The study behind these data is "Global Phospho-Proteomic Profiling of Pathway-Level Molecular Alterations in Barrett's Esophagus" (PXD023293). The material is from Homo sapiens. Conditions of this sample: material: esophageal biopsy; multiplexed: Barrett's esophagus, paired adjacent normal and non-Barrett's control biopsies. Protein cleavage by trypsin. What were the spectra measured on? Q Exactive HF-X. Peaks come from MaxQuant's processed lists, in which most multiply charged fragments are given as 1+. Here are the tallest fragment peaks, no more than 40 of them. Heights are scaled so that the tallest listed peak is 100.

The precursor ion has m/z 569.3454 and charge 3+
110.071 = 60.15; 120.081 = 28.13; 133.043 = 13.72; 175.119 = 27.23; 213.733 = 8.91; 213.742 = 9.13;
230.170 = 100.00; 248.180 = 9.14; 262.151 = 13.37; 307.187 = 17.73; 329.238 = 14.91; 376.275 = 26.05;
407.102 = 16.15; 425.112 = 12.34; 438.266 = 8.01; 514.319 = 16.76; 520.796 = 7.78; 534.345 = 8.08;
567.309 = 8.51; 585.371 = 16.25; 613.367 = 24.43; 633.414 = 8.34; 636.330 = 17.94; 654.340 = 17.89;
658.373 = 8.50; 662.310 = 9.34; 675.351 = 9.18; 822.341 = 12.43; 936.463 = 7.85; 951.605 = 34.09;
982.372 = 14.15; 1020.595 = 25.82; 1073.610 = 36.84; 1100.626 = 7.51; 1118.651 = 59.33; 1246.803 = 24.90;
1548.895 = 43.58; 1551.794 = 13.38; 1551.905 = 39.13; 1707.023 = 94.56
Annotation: tag ion 230.170 | imm H 110.071 | b5 1073.610 | imm F 120.081 | y1 376.275 | y4 633.414 | y3 534.345
Possible peptides:
1. [+229.1629]-HK[+229.1629]FSDVTGK[+229.1629], fairly high, 90%
Chemical formula: C69[13C]12H131N16[15N]3O20 | Theoretical neutral mass: 1705.0131 Da | Matched intensity: 29% | Species: Homo sapiens | Stretches of unproven order: H1-D5, T7-G8